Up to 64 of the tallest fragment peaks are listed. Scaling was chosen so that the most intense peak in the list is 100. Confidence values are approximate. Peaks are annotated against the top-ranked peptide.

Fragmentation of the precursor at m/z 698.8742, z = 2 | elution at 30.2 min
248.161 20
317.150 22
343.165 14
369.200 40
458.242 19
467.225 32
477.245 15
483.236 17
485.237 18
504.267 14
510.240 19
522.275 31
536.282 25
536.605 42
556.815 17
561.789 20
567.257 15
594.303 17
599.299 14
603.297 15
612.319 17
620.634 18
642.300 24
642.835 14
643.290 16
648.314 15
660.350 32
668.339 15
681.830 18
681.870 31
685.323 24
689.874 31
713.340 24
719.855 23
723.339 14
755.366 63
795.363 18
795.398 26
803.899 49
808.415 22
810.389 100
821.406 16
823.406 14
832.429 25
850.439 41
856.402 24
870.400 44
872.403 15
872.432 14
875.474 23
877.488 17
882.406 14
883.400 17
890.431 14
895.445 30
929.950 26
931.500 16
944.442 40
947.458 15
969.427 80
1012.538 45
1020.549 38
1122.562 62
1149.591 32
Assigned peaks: 248.161 is y2 +KT | 875.474 is y9 | 1012.538 is y10 +H | 522.275 is b5 | 850.439 is b9 | 1020.549 is b11 +VA | 1149.591 is b12 +E | 660.350 is b7-H2O | 832.429 is b9-H2O | 931.500 is b10-H2O | 689.874 is precursor-H2O 2+
Candidate: EGVVHGVATVAEKT
Posterior probability: 65%
Precursor neutral mass: 1395.734 Da

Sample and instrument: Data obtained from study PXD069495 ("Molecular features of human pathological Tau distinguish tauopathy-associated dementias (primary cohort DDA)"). Sampled organism(s): Homo sapiens. The sample: material: cerebral cortex; clinical group: Alzheimer disease; extract: sarkosyl-insoluble fraction. The peptides result from digestion with trypsin. Mass spectrometer: timsTOF Pro.